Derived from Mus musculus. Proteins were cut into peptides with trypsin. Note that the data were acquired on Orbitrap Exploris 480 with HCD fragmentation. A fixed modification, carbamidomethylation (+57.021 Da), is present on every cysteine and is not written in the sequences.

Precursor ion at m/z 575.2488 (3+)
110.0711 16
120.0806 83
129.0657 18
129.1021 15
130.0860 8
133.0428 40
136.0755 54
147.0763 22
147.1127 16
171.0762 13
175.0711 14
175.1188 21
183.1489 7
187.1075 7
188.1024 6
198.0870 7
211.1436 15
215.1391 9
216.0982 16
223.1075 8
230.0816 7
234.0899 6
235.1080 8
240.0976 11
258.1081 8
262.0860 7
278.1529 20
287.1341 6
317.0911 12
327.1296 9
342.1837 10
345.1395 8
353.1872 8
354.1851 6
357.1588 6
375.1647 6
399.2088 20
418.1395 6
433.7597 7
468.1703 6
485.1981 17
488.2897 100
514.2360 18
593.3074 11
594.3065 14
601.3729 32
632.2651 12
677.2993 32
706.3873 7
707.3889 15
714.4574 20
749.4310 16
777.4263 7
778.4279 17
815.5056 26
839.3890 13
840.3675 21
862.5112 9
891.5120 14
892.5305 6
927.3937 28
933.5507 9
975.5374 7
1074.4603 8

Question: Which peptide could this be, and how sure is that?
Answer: QSATDFFSYYDSHR
Estimated probability: 99%

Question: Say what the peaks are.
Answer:
| m/z | ion |
|---|---|
| 110.07 | H immonium |
| 120.08 | F immonium |
| 136.08 | Y immonium |
| 175.12 | y1 |
| 188.10 | a2 |
| 198.09 | b2-18 |
| 216.10 | b2 |
| 287.13 | b3 |
| 399.21 | y3 |
| 485.20 | b5-18 |
| 514.24 | y4 |
| 632.27 | b6-18 |
| 677.30 | y5 |
| 840.37 | y6 |
| 927.39 | y7 |
| 1074.46 | y8 |
Likely co-fragmented peptide: SSCTIIPLMK [z=2] - y1 147.11, b2 175.07, y2 278.15, y4 488.29, y5 601.37, y6 714.46, y7 815.51, y8 975.54